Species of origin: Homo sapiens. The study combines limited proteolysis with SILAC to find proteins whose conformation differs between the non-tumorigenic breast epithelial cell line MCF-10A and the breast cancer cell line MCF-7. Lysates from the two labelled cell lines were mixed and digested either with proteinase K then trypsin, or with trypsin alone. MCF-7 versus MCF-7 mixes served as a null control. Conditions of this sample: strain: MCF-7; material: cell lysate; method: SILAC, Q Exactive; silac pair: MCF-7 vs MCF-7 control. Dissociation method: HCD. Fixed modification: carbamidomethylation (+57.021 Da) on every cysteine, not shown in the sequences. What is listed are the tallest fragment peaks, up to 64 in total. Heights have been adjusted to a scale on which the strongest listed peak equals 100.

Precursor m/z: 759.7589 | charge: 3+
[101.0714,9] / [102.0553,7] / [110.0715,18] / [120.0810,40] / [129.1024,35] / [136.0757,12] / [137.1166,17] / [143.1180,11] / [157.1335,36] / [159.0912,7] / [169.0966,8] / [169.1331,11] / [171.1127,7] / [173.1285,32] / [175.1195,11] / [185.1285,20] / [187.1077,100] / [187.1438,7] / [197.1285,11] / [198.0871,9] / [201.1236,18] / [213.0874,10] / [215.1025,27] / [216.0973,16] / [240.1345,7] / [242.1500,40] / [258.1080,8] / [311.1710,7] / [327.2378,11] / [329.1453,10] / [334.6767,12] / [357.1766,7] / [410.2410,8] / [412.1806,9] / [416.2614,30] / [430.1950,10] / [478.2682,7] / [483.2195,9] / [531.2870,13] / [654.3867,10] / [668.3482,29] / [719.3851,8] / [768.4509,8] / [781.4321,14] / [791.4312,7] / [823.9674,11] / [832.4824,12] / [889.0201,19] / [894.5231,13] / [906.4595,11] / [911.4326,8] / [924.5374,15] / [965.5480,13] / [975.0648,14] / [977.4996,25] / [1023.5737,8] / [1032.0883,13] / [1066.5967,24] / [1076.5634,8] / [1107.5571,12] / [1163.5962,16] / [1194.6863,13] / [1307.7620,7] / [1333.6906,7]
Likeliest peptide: DVNTALQEVLKTALIHDGLAR, confident
Source protein: Small ribosomal subunit protein eS12 (RPS12, P25398)
Taxon: Homo sapiens
Measured neutral mass: 2276.255 Da
Stretches of unproven order: D1-V2, E8-V9, G18-A20
Ions assigned: a2 = 187.1077 | internal LQ = 242.1500 | internal AL-CO = 157.1335 | y4 = 416.2614 | y6 = 668.3482 | b2 = 215.1025 | y10 = 1066.5967 | internal AL = 185.1285 | y16^2 = 889.0201 | imm(H) = 110.0715 | internal NT = 216.0973 | y17^2 = 924.5374 | y7 = 781.4321 | y18^2 = 975.0648 | y5 = 531.2870 | y19^2 = 1032.0883 | y9 = 965.5480 | y11 = 1194.6863 | y8 = 894.5231 | y6^2 = 334.6767 | y15^2 = 832.4824 | y1 = 175.1195 | internal GL-CO = 143.1180 | y15-NH3^2 = 823.9674 | b3 = 329.1453 | b4 = 430.1950 | y12^2 = 654.3867 | imm(Q) = 101.0714 | b5-H2O = 483.2195 | b4-H2O = 412.1806 | internal NT-H2O = 198.0871 | y19-NH3^2 = 1023.5737 | y14^2 = 768.4509 | internal QE = 258.1080 | imm(E) = 102.0553 | y12 = 1307.7620 | internal GL = 171.1127 | internal QEV = 357.1766